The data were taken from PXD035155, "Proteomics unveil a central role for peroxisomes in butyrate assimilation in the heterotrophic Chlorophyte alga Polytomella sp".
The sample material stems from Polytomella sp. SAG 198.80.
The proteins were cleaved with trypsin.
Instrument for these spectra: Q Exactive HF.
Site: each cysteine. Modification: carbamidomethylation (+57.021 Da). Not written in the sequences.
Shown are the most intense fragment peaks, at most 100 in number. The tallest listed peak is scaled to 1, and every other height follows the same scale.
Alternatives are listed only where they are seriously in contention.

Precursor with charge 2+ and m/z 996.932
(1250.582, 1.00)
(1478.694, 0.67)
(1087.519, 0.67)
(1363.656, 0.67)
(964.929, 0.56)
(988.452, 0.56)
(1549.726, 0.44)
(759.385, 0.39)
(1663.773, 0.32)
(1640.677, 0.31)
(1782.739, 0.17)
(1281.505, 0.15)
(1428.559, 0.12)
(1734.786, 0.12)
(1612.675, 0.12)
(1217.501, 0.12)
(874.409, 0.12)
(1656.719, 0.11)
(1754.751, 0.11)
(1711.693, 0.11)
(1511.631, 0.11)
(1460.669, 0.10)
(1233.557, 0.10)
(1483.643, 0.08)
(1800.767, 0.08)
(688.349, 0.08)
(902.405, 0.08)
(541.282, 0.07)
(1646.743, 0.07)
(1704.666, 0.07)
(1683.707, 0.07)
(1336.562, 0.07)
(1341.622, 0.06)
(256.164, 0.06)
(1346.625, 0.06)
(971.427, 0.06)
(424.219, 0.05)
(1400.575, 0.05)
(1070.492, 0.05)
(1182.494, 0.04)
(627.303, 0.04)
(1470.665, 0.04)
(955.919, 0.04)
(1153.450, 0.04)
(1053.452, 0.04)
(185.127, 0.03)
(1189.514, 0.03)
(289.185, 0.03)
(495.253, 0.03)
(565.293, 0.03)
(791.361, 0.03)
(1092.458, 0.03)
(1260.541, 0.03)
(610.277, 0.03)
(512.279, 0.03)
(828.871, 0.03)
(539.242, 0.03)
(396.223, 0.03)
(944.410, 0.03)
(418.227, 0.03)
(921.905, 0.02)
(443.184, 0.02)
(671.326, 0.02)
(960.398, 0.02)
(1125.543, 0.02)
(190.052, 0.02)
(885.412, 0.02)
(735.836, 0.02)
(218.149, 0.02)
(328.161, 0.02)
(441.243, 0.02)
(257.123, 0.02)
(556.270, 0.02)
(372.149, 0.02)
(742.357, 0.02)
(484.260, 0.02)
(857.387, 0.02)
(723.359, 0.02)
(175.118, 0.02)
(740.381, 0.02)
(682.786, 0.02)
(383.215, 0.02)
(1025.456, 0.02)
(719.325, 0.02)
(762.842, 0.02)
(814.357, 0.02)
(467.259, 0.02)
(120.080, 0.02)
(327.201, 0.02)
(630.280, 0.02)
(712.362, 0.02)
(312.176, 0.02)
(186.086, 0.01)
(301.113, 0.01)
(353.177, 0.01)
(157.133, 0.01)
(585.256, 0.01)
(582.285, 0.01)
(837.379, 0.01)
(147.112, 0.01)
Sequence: [+42.0106]-M[+15.9949]FGEESEREQFFEAAK
How sure: fairly high
Not ruled out: nothing close
Modifications: acetylation on the N-terminus and oxidation on M1 | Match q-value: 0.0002 | Neutral mass: 1991.849 Da | Residues the ladder does not order: G3-E4, S6-E7, R8-E9
Labelled peaks: 120.080 = imm(F) | 147.112 = y1 | 190.052 = b1 | 218.149 = y2 | 289.185 = y3 | 418.227 = y4 | 565.293 = y5 | 671.326 = y11(2+) | 712.362 = y6 | 735.836 = y12(2+) | 791.361 = y13-18(2+) | 828.871 = y14(2+) | 902.405 = y15(2+) | 960.398 = b8-64 | 964.929 = p-64(2+) | 1125.543 = y9 | 1153.450 = b9 | 1217.501 = b10-64 | 1281.505 = b10 | 1341.622 = y11 | 1400.575 = a11 | 1428.559 = b11 | 1470.665 = y12 | 1511.631 = b12-64 | 1640.677 = b13-64 | 1656.719 = y14 | 1704.666 = b13 | 1782.739 = b15-64